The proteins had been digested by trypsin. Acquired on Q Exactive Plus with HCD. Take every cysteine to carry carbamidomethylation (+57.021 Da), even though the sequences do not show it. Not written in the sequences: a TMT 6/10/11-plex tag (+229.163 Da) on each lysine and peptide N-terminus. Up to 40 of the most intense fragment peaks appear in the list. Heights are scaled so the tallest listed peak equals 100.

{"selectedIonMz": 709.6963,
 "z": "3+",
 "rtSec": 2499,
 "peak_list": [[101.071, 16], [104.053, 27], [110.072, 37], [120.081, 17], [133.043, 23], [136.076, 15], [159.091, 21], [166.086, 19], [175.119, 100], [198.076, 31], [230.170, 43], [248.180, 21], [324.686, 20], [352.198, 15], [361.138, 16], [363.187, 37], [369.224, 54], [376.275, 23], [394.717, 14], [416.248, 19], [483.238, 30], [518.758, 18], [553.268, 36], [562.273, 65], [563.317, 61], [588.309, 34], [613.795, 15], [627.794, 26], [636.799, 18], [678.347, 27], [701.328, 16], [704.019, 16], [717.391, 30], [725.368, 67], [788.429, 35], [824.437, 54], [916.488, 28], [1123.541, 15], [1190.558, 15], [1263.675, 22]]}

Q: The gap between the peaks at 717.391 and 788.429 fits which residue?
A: That is a gap of 71.038, so it matches alanine (A) (residue mass 71.037).

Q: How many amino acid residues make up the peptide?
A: Peptide length = 16 residues.

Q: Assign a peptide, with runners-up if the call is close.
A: WFPGAQCNIVHNALDR
Confidence in the match: confident

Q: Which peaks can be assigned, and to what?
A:
y1 175.119
y6 725.368
b2 563.317
y7 824.437
intact tag 230.170
imm H 110.072
y6^2 363.187
b5 788.429
y5 588.309
b4 717.391
b6 916.488
imm C(cam) 133.043
imm W 159.091
b1 416.248
imm F 120.081
p-NH3^3 704.019
imm Q 101.071
b8 1190.558

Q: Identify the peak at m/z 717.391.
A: m/z 717.391 is labelled b4, which refers to the first 4 residues (WFPG), charge 1+.

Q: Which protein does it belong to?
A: Acetate--CoA ligase (acs, A0ABX6NGL9), residues 94 to 109.

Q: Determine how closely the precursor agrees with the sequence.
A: Computed m/z 709.6967, giving -0.6 ppm error.

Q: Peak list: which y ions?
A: y1, y5, y6 and y7.